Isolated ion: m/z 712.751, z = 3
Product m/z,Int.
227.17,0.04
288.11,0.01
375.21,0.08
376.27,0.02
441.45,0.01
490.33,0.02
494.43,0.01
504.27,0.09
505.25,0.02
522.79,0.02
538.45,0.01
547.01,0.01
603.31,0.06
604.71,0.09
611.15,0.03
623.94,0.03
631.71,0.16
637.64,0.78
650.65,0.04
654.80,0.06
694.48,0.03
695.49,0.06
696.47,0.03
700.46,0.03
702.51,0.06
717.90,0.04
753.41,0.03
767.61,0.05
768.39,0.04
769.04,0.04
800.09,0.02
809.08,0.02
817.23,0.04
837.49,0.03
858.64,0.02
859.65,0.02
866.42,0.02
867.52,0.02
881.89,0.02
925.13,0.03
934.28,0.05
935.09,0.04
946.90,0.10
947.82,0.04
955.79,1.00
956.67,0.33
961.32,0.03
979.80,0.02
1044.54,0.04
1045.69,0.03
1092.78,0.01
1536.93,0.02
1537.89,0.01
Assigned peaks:
b2: 227.17
y3: 375.21
y3 isotope: 376.27
y4: 504.27
y4 isotope: 505.25
y9²⁺: 522.79
y5: 603.31
y17³⁺: 604.71
y18³⁺: 637.64
y12²⁺: 650.65
y6: 702.51
b14²⁺: 717.90
b15²⁺: 767.61
b16²⁺: 817.23
b8: 837.49
b18²⁺: 925.13
y18-H2O²⁺ or y18-NH3²⁺: 946.90
y18²⁺: 955.79
y9: 1044.54
y9 isotope: 1045.69
Leading candidate: ILPTLEAVAALGNK[+43.0058]VVESLR
Probability correct: 0.90
Other possibilities: none in contention
Elemental formula: C95H166N26O29 | Calculated mass: 2135.2314 Da | Intensity explained: 67% | Bond coverage: 9 of 19 | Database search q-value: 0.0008 | Source protein: Interleukin enhancer-binding factor 2 (ILF2, Q12905) | Taxon: Homo sapiens | Neutral mass: 2135.231 Da

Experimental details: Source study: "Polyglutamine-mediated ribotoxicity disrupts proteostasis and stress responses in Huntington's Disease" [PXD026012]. Species in the dataset: Homo sapiens and Mus musculus. Sample conditions: method: CID, ion trap MS/MS peak list (MaxQuant). The protease here was trypsin. Fragments were measured at unit resolution, so match them within 0.5 m/z.